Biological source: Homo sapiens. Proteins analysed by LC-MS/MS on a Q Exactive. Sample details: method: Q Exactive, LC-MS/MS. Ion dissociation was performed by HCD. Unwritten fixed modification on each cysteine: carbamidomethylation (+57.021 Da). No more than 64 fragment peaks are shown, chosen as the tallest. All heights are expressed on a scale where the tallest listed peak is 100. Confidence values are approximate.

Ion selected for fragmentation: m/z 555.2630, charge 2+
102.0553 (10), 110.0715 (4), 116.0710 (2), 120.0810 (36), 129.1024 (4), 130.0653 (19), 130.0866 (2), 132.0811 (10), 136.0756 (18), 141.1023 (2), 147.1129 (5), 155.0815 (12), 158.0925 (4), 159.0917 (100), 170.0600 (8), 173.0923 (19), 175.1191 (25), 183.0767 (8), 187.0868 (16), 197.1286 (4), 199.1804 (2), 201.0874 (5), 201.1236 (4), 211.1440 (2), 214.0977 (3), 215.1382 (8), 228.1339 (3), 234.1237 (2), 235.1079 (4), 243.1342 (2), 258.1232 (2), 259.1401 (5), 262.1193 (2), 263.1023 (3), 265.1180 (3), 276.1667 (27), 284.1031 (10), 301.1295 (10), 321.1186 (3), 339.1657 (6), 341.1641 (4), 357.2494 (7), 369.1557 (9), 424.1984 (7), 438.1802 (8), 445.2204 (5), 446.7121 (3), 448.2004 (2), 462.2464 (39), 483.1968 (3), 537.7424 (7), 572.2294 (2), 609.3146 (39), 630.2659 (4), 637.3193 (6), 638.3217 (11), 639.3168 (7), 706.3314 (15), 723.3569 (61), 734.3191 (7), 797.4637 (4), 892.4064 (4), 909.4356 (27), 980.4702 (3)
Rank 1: EAWNFWTR (99%)
Molecular formula: C53H68N14O13 | Mass error: +2.2 ppm | Share of listed intensity explained: 67% | Taxon: Homo sapiens | Stretches of unproven order: none
Peaks accounted for:
| m/z | ion |
|---|---|
| 175.1191 | y1 |
| 276.1667 | y2 |
| 462.2464 | y3 |
| 609.3146 | y4 |
| 723.3569 | y5 |
| 909.4356 | y6 |
| 980.4702 | y7 |
| 201.0874 | b2 |
| 158.0925 | y1-NH3 |
| 259.1401 | y2-NH3 |
| 445.2204 | y3-NH3 |
| 706.3314 | y5-NH3 |
| 892.4064 | y6-NH3 |
| 446.7121 | y6-NH3^2 |
| 183.0767 | b2-H2O |
| 369.1557 | b3-H2O |
| 483.1968 | b4-H2O |
| 630.2659 | b5-H2O |
| 102.0553 | a1 |
| 173.0923 | a2 |
| 234.1237 | internal-NF-CO |
| 258.1232 | internal-AW |
| 262.1193 | internal-NF |
| 301.1295 | internal-WN |
| 448.2004 | internal-WNF |
| 120.0810 | immonium F |
| 159.0917 | immonium W |